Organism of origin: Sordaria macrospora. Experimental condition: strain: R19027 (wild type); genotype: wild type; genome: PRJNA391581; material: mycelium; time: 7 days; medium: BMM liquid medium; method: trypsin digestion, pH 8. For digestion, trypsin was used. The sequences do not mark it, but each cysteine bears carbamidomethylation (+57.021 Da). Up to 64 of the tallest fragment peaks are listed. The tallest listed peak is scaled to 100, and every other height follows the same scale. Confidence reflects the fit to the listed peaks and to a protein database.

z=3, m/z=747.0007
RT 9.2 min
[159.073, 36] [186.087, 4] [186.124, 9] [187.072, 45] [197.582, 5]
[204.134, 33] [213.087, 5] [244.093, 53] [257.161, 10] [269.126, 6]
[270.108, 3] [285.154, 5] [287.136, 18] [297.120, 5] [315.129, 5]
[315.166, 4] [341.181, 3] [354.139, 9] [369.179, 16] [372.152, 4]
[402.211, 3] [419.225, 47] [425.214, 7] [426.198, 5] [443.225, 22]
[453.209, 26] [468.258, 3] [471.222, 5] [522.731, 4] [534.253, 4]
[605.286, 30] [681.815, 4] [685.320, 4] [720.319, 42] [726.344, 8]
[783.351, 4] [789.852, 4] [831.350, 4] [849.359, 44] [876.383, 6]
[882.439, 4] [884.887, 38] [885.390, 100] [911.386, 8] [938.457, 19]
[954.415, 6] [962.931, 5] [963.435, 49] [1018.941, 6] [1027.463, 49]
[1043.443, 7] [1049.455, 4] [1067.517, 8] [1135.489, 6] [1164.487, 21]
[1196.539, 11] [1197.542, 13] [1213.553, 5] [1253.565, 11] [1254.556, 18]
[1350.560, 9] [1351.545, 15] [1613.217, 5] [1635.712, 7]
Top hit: GEGAGVPVRDEEGHEDADSQGK
Match confidence: high, 99%
Alternatives: none close
Modifications: none
Monoisotopic mass: 2237.9785 Da
Precursor mass error: +0.8 ppm
Cleavages seen: 16 of 21
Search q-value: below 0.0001
From protein: HAD-like protein (SMACR_06527, A0A8S8ZGS7)
Location: 181-202
Taxon: Sordaria macrospora
Neutral mass: 2237.980 Da
Order not fixed by the main ion series: G1-E2, P7-D10, G21-K22
Peak labels:
159.073 a2+
186.087 int. QG
186.124 y2-H2O+
187.072 b2+
204.134 y2+
244.093 b3+
285.154 int. GAGV
287.136 a4+
297.120 b4-H2O+
315.129 b4+
315.166 y3-NH3+
354.139 b5-H2O+
372.152 b5+
419.225 y4+
443.225 a6+
453.209 b6-H2O+
468.258 int. PVRD
471.222 b6+
534.253 y5+
605.286 y6+
720.319 y7+
726.344 int. PVRDEE
831.350 y8-H2O+
849.359 y8+
876.383 y16-NH3++
884.887 y16++
938.457 b10+
954.415 b19++
962.931 y18++
1043.443 y10+
1067.517 b11+
1196.539 b12+
1197.542 b12+ M+1
1253.565 b13+